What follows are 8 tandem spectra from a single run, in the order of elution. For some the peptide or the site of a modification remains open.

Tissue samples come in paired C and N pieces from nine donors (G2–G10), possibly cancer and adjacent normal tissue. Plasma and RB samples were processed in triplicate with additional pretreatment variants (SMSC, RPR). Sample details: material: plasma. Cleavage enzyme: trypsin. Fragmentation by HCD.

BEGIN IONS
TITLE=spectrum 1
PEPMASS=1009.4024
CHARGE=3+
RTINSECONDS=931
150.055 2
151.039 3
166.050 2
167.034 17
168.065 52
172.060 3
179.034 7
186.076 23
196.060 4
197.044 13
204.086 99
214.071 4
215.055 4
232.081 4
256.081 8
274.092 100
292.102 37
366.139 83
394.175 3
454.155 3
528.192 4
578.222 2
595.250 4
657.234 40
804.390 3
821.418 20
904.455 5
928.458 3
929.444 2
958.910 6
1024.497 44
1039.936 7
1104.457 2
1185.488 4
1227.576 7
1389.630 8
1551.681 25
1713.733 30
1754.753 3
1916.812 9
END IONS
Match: LISN(HexNAc4Hex5NeuAc2)C(cam)SK (prob. 90%)
Share of listed intensity explained: 83%
Cleavages seen: 2 of 6
Matched peaks:
168.065	HexNAc-2H2O
186.076	HexNAc-H2O
204.086	HexNAc
274.092	NeuAc-H2O
292.102	NeuAc
366.139	HexHexNAc
394.175	y_3
528.192	Hex2HexNAc
578.222	y_5-NH3
595.250	y_5
657.234	HexHexNAcNeuAc
821.418	Y0
1024.497	Y1
1227.576	Y2
1389.630	Y3
1551.681	Y4
1713.733	Y5

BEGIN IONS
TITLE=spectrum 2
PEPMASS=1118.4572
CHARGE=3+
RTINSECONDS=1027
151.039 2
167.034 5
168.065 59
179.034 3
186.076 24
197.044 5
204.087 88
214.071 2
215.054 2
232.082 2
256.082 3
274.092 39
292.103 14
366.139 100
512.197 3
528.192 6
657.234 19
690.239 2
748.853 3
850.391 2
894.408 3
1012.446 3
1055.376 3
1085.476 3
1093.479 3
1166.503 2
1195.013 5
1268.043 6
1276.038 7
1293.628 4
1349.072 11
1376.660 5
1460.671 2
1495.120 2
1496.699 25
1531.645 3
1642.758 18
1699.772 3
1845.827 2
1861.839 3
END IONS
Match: no reliable match

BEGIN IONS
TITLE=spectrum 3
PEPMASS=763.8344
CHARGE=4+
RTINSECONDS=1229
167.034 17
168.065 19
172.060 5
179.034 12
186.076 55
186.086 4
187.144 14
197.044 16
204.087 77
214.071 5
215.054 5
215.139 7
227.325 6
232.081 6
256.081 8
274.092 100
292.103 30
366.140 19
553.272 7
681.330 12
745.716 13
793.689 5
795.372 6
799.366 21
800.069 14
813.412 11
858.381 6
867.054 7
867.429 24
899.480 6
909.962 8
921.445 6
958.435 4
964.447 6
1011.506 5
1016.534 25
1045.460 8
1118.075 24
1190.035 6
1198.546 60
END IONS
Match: no confident match

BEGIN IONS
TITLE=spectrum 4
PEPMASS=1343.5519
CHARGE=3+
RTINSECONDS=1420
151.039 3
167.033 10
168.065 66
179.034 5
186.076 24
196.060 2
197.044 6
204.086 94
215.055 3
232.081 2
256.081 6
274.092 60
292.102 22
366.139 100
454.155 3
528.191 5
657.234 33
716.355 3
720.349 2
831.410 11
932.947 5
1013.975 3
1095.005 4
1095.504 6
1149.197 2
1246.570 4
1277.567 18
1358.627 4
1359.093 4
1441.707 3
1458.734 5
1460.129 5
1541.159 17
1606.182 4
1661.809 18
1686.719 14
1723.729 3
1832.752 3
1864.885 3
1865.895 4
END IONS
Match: not identified

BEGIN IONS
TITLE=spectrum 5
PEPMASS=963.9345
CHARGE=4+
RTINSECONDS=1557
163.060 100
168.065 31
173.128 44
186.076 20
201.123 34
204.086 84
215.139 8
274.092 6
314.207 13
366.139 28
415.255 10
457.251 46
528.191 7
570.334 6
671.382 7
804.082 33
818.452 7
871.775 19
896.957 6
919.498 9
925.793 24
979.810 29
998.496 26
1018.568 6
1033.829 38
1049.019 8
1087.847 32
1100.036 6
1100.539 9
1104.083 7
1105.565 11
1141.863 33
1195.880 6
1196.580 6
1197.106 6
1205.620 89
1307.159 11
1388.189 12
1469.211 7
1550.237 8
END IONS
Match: no reliable match

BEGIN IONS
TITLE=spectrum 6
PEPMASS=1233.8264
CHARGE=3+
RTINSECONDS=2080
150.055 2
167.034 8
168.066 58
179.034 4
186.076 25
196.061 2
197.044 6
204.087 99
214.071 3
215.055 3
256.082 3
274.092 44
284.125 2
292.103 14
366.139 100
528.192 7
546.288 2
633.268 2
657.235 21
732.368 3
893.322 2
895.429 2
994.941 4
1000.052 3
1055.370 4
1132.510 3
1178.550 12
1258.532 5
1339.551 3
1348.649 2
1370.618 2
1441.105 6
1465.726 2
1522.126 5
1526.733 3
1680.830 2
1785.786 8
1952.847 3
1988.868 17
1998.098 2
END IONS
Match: N(HexNAc4Hex5NeuAc1)YC(cam)GLPGEYWLGNDK (prob. 90%)
Share of listed intensity explained: 87%
Cleavages seen: 5 of 14
Matched peaks:
168.066	HexNAc-2H2O
186.076	HexNAc-H2O
204.087	HexNAc
274.092	NeuAc-H2O
284.125	internal-PGE
292.103	NeuAc
366.139	HexHexNAc
528.192	Hex2HexNAc
546.288	y_5
633.268	internal-PGEYW
657.235	HexHexNAcNeuAc
732.368	y_6
895.429	y_7
994.941	Y1 2+
1178.550	y_10
1258.532	Y4 2+
1339.551	Y5 2+
1348.649	y_12
1785.786	Y0
1988.868	Y1

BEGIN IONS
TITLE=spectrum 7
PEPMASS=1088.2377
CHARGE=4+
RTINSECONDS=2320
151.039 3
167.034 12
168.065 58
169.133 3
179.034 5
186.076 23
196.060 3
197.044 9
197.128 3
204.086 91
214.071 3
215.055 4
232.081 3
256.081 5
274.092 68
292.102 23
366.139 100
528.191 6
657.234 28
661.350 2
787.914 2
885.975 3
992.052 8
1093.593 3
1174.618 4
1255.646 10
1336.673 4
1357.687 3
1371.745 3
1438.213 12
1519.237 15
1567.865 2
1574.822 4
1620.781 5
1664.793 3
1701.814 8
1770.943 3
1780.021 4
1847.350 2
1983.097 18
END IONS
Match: no confident match

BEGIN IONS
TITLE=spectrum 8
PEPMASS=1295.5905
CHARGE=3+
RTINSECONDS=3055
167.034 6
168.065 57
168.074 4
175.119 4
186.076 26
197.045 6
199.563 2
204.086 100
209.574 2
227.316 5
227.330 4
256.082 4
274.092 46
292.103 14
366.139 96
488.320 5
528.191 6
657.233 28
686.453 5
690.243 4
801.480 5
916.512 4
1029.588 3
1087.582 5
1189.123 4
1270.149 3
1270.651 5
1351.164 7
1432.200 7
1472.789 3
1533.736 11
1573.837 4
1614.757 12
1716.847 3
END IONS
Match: AVN(HexNAc4Hex5NeuAc1)ITSENLIDDVVSLIR (prob. 90%)
Share of listed intensity explained: 87%
Cleavages seen: 8 of 17
Matched peaks:
168.065	HexNAc-2H2O
175.119	y_1
186.076	HexNAc-H2O
204.086	HexNAc
274.092	NeuAc-H2O
292.103	NeuAc
366.139	HexHexNAc
488.320	y_4
528.191	Hex2HexNAc
657.233	HexHexNAcNeuAc
686.453	y_6
801.480	y_7
916.512	y_8
1029.588	y_9
1087.582	Y1 2+
1189.123	Y2 2+
1270.149	Y3 2+
1270.651	Y3 2+ isotope
1351.164	Y4 2+
1432.200	Y5 2+
1472.789	y_13
1573.837	y_14